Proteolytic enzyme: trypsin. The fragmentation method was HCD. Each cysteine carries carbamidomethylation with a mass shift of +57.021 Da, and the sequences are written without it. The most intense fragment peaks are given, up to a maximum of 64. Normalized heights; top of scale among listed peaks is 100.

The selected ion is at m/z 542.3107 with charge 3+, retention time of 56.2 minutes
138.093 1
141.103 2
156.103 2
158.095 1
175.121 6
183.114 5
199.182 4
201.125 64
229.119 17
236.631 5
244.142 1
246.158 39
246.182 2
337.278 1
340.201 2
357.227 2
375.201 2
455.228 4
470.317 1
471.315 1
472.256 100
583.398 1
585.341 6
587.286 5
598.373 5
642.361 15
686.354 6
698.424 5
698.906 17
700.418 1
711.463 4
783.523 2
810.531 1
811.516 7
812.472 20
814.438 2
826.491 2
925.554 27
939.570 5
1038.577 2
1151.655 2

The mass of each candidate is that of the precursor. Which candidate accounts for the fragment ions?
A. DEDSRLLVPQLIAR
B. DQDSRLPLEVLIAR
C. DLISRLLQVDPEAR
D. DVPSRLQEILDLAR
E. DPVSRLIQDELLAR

DLISRLLQVDPEAR, labeled C. The matched b and y ions number 2 for A, 2 for B, 14 for C, 4 for D and 2 for E.

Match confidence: 0.99
Fragment annotation: 158.10 is y1-NH3+; 175.12 is y1+; 201.13 is a2+; 229.12 is b2+; 236.63 is y4++; 244.14 is internal-SR; 246.16 is y2+; 357.23 is internal-ISR; 375.20 is y3+; 455.23 is y4-NH3+; 472.26 is y4+; 585.34 is b5+; 587.29 is y5+; 642.36 is y11++; 686.35 is y6+; 698.42 is b6+; 698.91 is y12++; 811.52 is b7+; 939.57 is b8+